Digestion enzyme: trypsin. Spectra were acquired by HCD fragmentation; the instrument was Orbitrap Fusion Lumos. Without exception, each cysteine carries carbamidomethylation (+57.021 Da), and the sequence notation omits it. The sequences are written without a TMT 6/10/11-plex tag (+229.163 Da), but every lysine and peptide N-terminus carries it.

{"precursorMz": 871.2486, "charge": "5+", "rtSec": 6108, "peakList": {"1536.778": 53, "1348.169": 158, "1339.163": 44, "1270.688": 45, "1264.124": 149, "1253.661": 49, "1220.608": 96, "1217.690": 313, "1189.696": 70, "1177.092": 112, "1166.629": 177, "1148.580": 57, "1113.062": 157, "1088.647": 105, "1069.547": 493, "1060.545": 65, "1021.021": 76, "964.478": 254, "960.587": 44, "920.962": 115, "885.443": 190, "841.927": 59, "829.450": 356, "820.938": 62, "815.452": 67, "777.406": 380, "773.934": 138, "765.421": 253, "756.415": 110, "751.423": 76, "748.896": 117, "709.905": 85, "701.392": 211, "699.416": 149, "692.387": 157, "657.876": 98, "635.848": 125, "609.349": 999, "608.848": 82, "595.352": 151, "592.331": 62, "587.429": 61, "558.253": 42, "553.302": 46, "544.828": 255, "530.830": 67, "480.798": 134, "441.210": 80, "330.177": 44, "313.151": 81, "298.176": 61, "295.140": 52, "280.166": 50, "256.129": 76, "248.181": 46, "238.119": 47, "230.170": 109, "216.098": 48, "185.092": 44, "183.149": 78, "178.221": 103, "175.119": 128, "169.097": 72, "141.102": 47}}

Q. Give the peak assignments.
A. 175.119 is y1 +R; 699.416 is y7; 592.331 is y12^2; 1270.688 is y13 +S; 635.848 is y13^2; 748.896 is y15^2 +PE; 777.406 is y16^2 +G; 841.927 is y17^2 +E; 885.443 is y18^2 +S; 920.962 is y19^2 +A; 964.478 is y20^2 +S; 1021.021 is y21^2 +L; 1069.547 is y22^2 +P; 1113.062 is y23^2 +S; 1148.580 is y24^2 +A; 1177.092 is y25^2 +G; 1220.608 is y26^2 +S; 1264.124 is y27^2 +S; 1348.169 is y29^2 +PA; 587.429 is b1 +K; 960.587 is b5; 480.798 is b5^2; 1088.647 is b6 +Q; 544.828 is b6^2; 1217.690 is b7 +E; 609.349 is b7^2; 657.876 is b8^2 +P; 701.392 is b9^2 +S; 765.421 is b10^2 +Q; 829.450 is b11^2 +Q; 1166.629 is y12-17; 1253.661 is y13-17; 1536.778 is y16-17; 1060.545 is y22-18^2; 1339.163 is y29-18^2; 692.387 is b9-18^2; 756.415 is b10-18^2; 820.938 is b11-17^2; 1189.696 is a7; 141.102 is PA-28 internal; 169.097 is PA internal; 185.092 is PS internal; 216.098 is SQ internal; 238.119 is PAS-18 internal; 256.129 is PAS internal; 280.166 is SPL-18 internal; 295.140 is PSQ-18 internal; 298.176 is SPL internal; 313.151 is PSQ internal; 441.210 is PSQQ internal; 230.170 is whole tag

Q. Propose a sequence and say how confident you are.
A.
#1 KANSTQEPSQQPASSGASPLSASEGPESPGSSRPSVAGLR - 99%

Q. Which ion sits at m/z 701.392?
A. At m/z 701.392: b9^2, corresponding to the first 9 residues (KANSTQEPS), charge 2+.

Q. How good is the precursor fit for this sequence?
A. Calculated m/z: 871.2482; error: +0.5 ppm.

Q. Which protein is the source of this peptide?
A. PDZ and LIM domain protein 5 (Pdlim5, Q8CI51), residues 305 to 344.

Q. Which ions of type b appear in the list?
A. b1, b5, b6, b7, b8, b9, b10 and b11.